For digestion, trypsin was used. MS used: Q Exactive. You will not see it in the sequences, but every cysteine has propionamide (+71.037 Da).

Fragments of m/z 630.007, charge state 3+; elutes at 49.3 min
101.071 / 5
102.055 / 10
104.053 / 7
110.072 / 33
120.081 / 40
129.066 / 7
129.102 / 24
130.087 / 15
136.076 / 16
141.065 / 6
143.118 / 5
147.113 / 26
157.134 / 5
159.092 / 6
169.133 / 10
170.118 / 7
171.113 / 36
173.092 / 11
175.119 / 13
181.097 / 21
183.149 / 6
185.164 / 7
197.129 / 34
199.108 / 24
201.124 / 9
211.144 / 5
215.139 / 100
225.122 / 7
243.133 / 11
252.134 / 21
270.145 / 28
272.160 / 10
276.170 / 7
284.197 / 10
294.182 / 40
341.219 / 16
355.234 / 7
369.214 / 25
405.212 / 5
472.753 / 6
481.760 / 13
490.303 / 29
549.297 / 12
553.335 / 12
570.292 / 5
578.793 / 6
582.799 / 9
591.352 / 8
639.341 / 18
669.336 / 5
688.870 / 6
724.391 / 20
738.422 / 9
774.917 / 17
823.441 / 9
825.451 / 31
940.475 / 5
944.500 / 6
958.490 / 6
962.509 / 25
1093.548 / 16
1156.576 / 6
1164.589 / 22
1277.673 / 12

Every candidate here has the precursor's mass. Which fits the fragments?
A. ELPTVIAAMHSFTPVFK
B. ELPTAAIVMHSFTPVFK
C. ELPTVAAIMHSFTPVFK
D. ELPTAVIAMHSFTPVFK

Candidate D: ELPTAVIAMHSFTPVFK. Number of matched b and y ions: 16 for A, 15 for B, 16 for C and 19 for D.

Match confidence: secure
Peak annotations: {"y1 +K": 147.113, "y2 +F": 294.182, "y3^2 +V": 197.129, "y4 +P": 490.303, "y5 +T": 591.352, "y6 +F": 738.422, "y7 +S": 825.451, "y8 +H": 962.509, "y8^2": 481.760, "y9 +M": 1093.548, "y10 +A": 1164.589, "y10^2": 582.799, "y11 +I": 1277.673, "y11^2": 639.341, "y12^2 +V": 688.870, "y13^2 +A": 724.391, "y14^2 +T": 774.917, "y15^2 +P": 823.441, "y15^3": 549.297, "b2 +EL": 243.133, "y1-H2O": 129.102, "y1-NH3": 130.087, "y2-H2O": 276.170, "y8-H2O": 944.500, "y8-H2O^2": 472.753, "b2-H2O": 225.122, "a1": 102.055, "a2": 215.139, "int. AV-CO": 143.118, "int. AV": 171.113, "int. TA": 173.092, "int. PT-H2O": 181.097, "int. LP-CO": 183.149, "int. PT": 199.108, "int. LP": 211.144, "int. PTA-H2O": 252.134, "int. PTA": 270.145, "int. TAV": 272.160, "int. AVI": 284.197, "int. AVIA": 355.234, "int. PTAV": 369.214, "int. PTAVIA": 553.335, "imm(M)": 104.053, "imm(H)": 110.072, "imm(F)": 120.081}